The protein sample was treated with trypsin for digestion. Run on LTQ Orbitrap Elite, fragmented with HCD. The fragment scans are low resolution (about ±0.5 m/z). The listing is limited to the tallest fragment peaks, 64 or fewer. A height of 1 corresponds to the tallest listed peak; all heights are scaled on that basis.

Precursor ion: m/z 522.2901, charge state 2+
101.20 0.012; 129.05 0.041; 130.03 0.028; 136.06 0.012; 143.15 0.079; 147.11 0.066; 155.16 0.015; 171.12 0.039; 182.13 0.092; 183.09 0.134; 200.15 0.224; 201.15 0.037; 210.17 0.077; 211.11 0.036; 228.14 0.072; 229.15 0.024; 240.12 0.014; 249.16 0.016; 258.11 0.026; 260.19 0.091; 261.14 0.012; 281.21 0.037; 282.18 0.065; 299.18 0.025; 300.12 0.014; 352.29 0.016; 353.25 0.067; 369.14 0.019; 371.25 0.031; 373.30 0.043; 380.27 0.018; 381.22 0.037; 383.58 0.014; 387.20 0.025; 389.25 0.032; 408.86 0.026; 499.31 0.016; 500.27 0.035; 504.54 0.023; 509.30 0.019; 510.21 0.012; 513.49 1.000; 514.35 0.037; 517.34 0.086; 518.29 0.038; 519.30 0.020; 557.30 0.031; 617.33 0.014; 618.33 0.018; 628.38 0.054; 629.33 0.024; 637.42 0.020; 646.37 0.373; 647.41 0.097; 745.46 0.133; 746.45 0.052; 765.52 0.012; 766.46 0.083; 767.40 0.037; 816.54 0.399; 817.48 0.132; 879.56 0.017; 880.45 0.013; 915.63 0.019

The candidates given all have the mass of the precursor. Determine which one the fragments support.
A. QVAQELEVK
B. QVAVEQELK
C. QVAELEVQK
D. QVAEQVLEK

B

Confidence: 99%
Fragment ions: y1-H2O (129.05), y1 (147.11), a2 (200.15), b2-H2O (210.17), b2 (228.14), y2 (260.19), b3-H2O (281.21), b3-NH3 (282.18), b3 (299.18), y3-H2O (371.25), y6++ (373.30), b4-NH3 (381.22), y3 (389.25), y7++ (408.86), y4-NH3 (500.27), precursor-H2O++ (513.49), y4 (517.34), y4 13C (518.29), y5-H2O (628.38), y5 (646.37), y5 13C (647.41), y6 (745.46), y6 13C (746.45), b7-H2O (766.46), y7 (816.54), y7 13C (817.48)